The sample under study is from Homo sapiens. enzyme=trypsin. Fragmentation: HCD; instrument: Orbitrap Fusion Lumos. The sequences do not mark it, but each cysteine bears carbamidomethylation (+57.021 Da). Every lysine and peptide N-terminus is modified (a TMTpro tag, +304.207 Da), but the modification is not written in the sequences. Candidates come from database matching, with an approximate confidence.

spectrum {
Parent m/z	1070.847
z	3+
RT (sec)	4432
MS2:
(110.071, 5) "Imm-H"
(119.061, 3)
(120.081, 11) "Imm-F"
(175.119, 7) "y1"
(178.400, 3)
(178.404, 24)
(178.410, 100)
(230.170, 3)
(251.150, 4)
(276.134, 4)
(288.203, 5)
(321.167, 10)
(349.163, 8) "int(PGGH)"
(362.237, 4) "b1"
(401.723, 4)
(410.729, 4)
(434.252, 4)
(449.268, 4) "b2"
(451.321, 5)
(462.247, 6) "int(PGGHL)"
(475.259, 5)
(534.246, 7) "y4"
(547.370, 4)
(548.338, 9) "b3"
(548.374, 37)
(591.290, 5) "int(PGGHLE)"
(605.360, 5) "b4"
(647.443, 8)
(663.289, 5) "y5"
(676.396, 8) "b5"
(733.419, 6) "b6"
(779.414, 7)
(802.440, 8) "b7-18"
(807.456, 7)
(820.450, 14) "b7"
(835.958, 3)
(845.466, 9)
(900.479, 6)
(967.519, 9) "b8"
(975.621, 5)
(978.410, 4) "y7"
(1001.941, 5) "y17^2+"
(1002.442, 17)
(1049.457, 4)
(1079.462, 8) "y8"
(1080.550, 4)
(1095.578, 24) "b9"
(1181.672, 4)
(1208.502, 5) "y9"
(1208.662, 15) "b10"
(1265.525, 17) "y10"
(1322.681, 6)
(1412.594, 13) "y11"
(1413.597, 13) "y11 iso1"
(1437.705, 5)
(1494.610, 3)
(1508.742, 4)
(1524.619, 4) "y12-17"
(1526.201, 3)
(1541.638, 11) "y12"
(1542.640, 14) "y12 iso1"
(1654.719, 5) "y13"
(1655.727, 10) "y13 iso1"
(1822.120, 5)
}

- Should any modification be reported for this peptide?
  Modifications to report: none.

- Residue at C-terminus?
  Arginine [R].

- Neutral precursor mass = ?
  It is 3209.519 Da, since (m/z − 1.00728) × 3 gives that value.

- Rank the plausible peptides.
  GSVGAGSFQLPGGHLEFGETWEECAQR
Reliability: very strong
Other candidates: -

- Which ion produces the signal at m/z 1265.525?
  Peak at m/z 1265.525, assigned y10: the last 10 residues (GETWEECAQR), charge 1+.

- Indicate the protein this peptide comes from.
  Nucleotide triphosphate diphosphatase NUDT15 (NUDT15, Q9NV35), residues 36 to 62.

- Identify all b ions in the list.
  b1, b2, b3, b4, b5, b6, b7, b8, b9 and b10.